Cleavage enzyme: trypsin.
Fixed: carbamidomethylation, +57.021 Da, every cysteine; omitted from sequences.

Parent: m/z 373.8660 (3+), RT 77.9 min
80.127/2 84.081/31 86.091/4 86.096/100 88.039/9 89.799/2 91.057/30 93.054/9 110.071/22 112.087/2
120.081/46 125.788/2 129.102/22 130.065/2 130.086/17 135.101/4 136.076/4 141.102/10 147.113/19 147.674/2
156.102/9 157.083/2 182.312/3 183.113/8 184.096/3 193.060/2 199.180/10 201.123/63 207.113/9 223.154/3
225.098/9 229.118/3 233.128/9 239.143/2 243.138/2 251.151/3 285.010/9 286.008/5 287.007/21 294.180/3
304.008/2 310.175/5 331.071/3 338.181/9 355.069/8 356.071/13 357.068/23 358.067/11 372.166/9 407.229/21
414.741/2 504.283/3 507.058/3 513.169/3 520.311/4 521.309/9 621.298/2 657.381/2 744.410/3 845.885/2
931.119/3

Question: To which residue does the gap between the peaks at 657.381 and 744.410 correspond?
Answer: The residue matching the gap of 87.029 is serine (S), residue mass 87.032.

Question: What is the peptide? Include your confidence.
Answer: DLFSHLPYK - 99%

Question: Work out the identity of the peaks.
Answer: 84.08 Imm-K-NH3, 86.10 Imm-L/I, 88.04 a1, 110.07 Imm-H, 120.08 Imm-F, 129.10 y1-H2O, 130.09 y1-NH3, 136.08 Imm-Y, 147.11 y1, 201.12 a2, 223.15 HL-CO internal, 225.10 SH internal, 229.12 b2, 251.15 HL internal, 310.18 y2, 338.18 SHL internal, 372.17 FSH internal, 407.23 y3, 520.31 y4, 657.38 y5, 744.41 y6

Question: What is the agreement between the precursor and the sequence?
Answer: Computed m/z 373.8660, giving +0.1 ppm error.

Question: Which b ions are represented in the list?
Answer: b2.

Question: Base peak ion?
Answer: At m/z 86.096 the ion is Imm-L/I, which denotes the immonium ion of leucine or isoleucine.

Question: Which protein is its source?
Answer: RNA-binding protein KhpB N-terminal domain-containing protein (HPATCC43504_01599, A0AAD1G4L4, Helicobacter pylori), residues 129 to 137 (other genes whose proteins hold it: 37).